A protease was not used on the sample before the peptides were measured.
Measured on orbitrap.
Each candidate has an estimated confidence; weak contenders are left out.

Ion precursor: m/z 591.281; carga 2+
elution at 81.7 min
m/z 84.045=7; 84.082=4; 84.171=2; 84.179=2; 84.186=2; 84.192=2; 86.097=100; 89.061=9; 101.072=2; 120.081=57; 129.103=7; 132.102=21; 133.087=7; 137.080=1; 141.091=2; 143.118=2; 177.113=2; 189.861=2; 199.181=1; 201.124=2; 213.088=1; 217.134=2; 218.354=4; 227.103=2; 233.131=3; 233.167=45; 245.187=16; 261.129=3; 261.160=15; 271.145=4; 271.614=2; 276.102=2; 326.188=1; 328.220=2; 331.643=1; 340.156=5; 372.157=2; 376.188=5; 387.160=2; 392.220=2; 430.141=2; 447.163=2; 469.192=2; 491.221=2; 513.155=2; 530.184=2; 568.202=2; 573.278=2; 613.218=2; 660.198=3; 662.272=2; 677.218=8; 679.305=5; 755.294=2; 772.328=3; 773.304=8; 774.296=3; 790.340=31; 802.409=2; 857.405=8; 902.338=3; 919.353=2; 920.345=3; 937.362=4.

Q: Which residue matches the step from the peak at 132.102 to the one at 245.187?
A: Measured gap 113.085 versus residue mass 113.084: a match to leucine or isoleucine (L/I).

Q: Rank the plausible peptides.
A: FLDDGNQM(ox)LL
Posterior probability: 0.99
Close rivals: none

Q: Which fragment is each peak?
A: immonium L/I (86.10), immonium F (120.08), a2 (233.17), b7 (790.34), y1 (132.10), y2 (245.19), b2 (261.16), b7-NH3 (773.30), y8-CH4SO (857.41), immonium Q-NH3 (84.05), b3 (376.19), b8 (937.36), internal M(ox)L-CO (233.13), internal M(ox)L (261.13), b7-H2O (772.33), b8-NH3 (920.35), b6 (662.27), y3 (392.22), internal QM(ox) (276.10), immonium Q (101.07), internal GNQM(ox) (447.16), b8-H2O (919.35), b4 (491.22)

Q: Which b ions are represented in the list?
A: b2, b3, b4, b6, b7 and b8.

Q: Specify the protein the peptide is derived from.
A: Cytoplasmic dynein 2 heavy chain 1 (DYNC2H1, Q8NCM8), residues 42 to 51.

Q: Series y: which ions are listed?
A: y1, y2 and y3.